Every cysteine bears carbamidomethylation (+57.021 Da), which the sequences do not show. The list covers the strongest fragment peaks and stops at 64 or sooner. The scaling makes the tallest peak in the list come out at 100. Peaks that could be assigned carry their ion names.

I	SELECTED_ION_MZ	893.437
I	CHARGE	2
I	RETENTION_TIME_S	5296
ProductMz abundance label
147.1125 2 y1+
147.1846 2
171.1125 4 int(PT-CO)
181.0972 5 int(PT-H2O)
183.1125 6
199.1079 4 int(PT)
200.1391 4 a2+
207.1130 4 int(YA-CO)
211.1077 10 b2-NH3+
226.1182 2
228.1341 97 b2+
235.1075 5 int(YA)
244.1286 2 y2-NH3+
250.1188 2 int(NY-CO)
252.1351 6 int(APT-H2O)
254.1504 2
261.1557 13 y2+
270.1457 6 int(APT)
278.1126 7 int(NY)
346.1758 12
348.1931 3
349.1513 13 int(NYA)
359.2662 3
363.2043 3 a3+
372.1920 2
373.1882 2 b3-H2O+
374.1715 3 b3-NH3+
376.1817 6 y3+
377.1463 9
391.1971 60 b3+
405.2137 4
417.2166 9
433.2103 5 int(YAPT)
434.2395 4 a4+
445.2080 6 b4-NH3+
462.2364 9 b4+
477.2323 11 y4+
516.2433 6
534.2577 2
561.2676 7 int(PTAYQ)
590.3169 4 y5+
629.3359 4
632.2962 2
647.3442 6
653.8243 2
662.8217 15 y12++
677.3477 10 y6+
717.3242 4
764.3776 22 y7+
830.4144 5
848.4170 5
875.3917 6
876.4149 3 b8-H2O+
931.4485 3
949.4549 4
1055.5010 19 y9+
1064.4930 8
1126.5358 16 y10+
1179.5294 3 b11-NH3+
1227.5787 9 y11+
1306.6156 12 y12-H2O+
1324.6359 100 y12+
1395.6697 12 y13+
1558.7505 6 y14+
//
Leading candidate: LNYAPTAYQSSLTDNK
Confidence: almost certain, 99%
Formula: C78H120N20O28; Calculated monoisotopic mass: 1784.8581 Da; Explained intensity: 83%; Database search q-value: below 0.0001; Protein's organism: Bdellovibrio bacteriovorus; Stretches of unproven order: L1-N2, Y8-Q9

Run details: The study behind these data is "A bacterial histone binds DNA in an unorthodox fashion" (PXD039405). Recorded for this sample: organism: Bdellovibrio bacteriovorus; material: cells; extract: whole cell extract; method: Q Exactive, HCD, 120 min gradient. Protease for the digest: trypsin. Fragmentation = HCD.